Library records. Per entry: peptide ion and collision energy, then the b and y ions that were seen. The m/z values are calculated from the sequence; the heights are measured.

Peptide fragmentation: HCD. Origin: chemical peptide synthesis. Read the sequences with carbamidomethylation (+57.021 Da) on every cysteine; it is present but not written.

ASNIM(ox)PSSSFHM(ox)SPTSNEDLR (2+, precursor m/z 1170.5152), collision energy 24
175.119 146 y1
288.203 999 y2
386.203 101 b4
403.230 94 y3
533.239 297 b5
646.315 50 y5
904.399 833 y16++
931.448 352 y8
977.917 357 y17++
1018.480 356 y9
1034.459 144 y18++
1091.481 175 y19++
1165.515 246 y10
1175.515 138 b11
1302.574 167 y11
1322.550 214 b12
1409.582 140 b13
1449.643 65 y12
1536.675 90 y13
1623.707 92 y14
1807.792 402 y16
1808.758 211 b17
1954.827 80 y17

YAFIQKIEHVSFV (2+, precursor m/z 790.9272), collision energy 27
118.086 36 y1
235.108 934 b2
265.155 312 y2
352.187 171 y3
382.176 939 b3
451.255 76 y4
495.260 208 b4
565.803 885 b9++
588.314 251 y5
600.343 117 y10++
615.338 784 b10++
623.319 129 b5
658.854 999 b11++
673.877 482 y11++
709.396 283 y12++
717.357 176 y6
732.388 449 b12++
751.414 66 b6
830.441 176 y7
864.498 169 b7
958.536 355 y8
993.540 248 b8
1086.594 401 y9
1130.599 293 b9
1199.678 185 y10
1229.668 302 b10
1316.700 50 b11
1346.747 90 y11

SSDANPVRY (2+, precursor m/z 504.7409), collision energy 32
175.071 156 b2
182.081 21 y1
267.655 37 y4++
290.098 240 b3
324.677 8 y5++
338.182 86 y2
361.135 73 b4
414.204 4 b8++
437.251 40 y3
475.178 25 b5
534.303 999 y4
648.346 417 y5
719.383 331 y6
827.401 10 b8
834.410 385 y7
921.442 40 y8

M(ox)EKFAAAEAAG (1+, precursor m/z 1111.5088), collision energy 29
277.085 340 b2
405.180 409 b3
552.249 758 b4
560.267 44 y7
623.286 820 b5
694.323 999 b6
707.336 111 y8
765.360 780 b7
835.431 327 y9
894.403 844 b8
964.473 56 y10
965.440 779 b9
1036.477 723 b10

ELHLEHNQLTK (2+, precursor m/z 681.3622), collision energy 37
147.113 264 y1
243.134 54 b2
248.160 466 y2
361.245 128 y3
380.193 999 b3
437.214 117 b7++
489.303 65 y4
493.277 135 b4
501.244 319 b8++
560.299 478 y9++
603.346 165 y5
740.405 317 y6
759.378 188 b6
869.448 412 y7
873.421 145 b7
982.532 349 y8
1001.480 115 b8
1114.564 68 b9
1119.591 90 y9
1215.612 60 b10

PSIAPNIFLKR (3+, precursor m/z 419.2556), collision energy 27
175.119 169 y1
185.092 194 b2
282.187 156 y4++
298.176 107 b3
303.214 116 y2
338.729 54 y5++
369.213 317 b4
395.750 36 y6++
416.298 353 y3
444.277 999 y7++
466.266 73 b5
479.795 609 y8++
536.337 121 y9++
563.366 699 y4
579.853 363 y10++
580.309 285 b6
676.450 152 y5
693.393 95 b7
790.493 121 y6
887.546 350 y7
958.583 165 y8

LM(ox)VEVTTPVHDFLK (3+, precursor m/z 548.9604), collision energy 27
147.113 184 y1
260.197 55 y2
261.127 720 b2
330.179 103 y5++
360.195 157 b3
407.265 75 y3
428.240 706 y7++
478.764 157 y8++
489.238 89 b4
522.292 92 y4
529.287 177 y9++
578.822 262 y10++
588.306 84 b5
643.343 401 y11++
659.351 260 y5
689.354 35 b6
692.877 999 y12++
758.420 92 y6
766.395 282 y13++
855.472 726 y7
956.520 143 y8
1057.568 191 y9
1156.636 96 y10

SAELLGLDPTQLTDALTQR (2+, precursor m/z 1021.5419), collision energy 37
159.076 359 b2
175.119 112 y1
288.119 819 b3
303.178 52 y2
401.203 304 b4
404.225 121 y3
514.287 50 b5
517.309 63 y4
523.285 12 y9++
571.309 76 b6
588.346 579 y5
622.336 11 y11++
684.393 8 b7
703.373 78 y6
799.420 5 b8
804.421 144 y7
917.505 128 y8
1045.564 60 y9
1125.579 7 b11
1146.611 50 y10
1243.664 999 y11
1358.691 191 y12
1471.775 47 y13
1528.797 192 y14
1641.881 38 y15